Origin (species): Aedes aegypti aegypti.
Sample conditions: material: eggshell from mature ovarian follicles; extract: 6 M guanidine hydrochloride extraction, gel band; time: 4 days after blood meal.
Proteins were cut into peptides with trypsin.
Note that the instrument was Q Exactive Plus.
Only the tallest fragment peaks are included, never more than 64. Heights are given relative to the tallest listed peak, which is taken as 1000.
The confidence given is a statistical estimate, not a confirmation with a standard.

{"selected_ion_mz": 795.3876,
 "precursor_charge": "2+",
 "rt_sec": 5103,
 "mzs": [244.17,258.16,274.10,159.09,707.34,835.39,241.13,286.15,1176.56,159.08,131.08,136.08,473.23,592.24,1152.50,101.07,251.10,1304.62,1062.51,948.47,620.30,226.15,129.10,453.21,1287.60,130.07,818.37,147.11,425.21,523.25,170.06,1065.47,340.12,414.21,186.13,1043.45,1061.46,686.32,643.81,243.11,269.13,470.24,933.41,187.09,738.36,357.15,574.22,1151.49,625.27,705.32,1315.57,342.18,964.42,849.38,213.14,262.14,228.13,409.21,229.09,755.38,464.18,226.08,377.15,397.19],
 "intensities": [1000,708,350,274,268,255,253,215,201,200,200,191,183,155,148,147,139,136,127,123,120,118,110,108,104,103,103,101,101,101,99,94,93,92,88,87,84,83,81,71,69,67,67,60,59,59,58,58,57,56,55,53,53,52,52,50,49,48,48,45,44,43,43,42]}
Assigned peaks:
147.11	y1
244.17	y2
473.23	y5
620.30	y6
707.34	y7
835.39	y8
948.47	y9
1062.51	y10
1176.56	y11
1304.62	y12
286.15	b2
414.21	b3
755.38	b6
129.10	y1-H2O
226.15	y2-H2O
818.37	y8-NH3
523.25	y10-NH3²⁺
1287.60	y12-NH3
643.81	y12-H2O²⁺
397.19	b3-NH3
625.27	b5-NH3
738.36	b6-NH3
258.16	a2
228.13	int(VQ)
229.09	int(NN)
243.11	int(QN)
342.18	int(VQN)
357.15	int(QNN)
377.15	int(FGGD)
470.24	int(QNNI)
101.07	imm Q
159.09	imm W
Interpretation: WVQNNIQSFGGDPK
Confidence: near certain
Mods: none
Formula: C71H104N20O22
Backbone bonds with an ion: 10 of 13
Measured neutral mass: 1588.761 Da
Stretches of unproven order: W1-V2, G10-D12